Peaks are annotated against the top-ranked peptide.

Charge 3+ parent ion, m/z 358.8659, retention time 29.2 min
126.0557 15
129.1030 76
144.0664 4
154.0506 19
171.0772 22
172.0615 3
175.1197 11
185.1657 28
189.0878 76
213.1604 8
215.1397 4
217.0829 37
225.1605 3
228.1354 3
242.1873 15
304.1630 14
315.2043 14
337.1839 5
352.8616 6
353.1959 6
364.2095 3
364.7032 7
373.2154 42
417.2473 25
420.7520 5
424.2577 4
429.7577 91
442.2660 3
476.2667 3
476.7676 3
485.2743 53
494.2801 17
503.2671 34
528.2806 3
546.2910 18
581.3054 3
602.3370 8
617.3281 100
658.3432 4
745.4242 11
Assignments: y1+ 175.12; y2+ 304.16; y3+ 417.25; y4+ 546.29; y5+ 617.33; y6+ 745.42; y6++ 373.22; y7++ 429.76; y8++ 494.28; b2+ 217.08; b6+ 658.34; y4-H2O+ 528.28; y6-H2O++ 364.21; y6-NH3++ 364.70; y7-H2O++ 420.75; y8-H2O++ 485.27; a2+ 189.09; precursor-H2O+++ 352.86; int LK 242.19; int ELKA 442.27; precursor-H2O+++ isotope 353.20
Proposed peptides:
  SELKAELER (confidence 0.99)
PTMs: none
Formula: C45H79N13O17
Intensity explained: 68%
Protein's organism: Homo sapiens
Observed mass: 1073.576 Da

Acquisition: Sample origin: Homo sapiens. The sample was digested using trypsin. MS/MS fragmentation: HCD.